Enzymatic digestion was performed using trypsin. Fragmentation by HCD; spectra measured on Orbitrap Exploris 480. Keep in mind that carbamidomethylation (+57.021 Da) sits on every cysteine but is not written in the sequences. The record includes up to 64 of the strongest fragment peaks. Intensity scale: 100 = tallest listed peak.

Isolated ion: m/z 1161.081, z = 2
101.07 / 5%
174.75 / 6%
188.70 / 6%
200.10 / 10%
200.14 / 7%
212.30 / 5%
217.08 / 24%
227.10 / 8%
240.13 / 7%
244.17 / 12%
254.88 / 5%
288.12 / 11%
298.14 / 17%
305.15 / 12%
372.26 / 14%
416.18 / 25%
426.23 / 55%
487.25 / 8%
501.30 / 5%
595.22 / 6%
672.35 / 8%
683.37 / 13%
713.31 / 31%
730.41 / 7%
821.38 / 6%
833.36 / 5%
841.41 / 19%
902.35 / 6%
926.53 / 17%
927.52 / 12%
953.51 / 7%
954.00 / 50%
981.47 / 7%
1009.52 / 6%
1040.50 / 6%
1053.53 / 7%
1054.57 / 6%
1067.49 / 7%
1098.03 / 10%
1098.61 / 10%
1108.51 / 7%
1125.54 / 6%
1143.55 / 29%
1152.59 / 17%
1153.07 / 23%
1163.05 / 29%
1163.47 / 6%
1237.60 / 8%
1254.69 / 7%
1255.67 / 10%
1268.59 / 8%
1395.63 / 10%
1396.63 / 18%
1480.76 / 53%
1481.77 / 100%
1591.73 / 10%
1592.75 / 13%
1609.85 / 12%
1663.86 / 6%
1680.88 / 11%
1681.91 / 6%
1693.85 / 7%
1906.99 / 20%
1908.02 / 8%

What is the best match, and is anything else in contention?
SEAQPEAKPEAEQPVTQEKPK [firm]

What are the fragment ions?
244.17 [y2], 372.26 [y3], 501.30 [y4], 730.41 [y6], 926.53 [y8], 1254.69 [y11], 1480.76 [y13], 953.51 [y17++], 217.08 [b2], 288.12 [b3], 416.18 [b4], 713.31 [b7], 841.41 [b8], 1067.49 [b10], 1395.63 [b13], 1591.73 [b15], 683.37 [y12-H2O++], 1152.59 [prec-NH3++], 298.14 [PEA internal], 426.23 [PEAK internal], 101.07 [imm(Q)]

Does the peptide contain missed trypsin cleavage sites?
Zero.

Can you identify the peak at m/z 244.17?
For m/z 244.17, the assignment is y2: the last 2 residues (PK), charge 1+.

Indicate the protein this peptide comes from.
OmpA family protein (RL2752, Q1MFN3, Rhizobium johnstonii), residues 130 to 150; number of other genes with the same peptide: 3.

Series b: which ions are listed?
b2, b3, b4, b7, b8, b10, b13 and b15.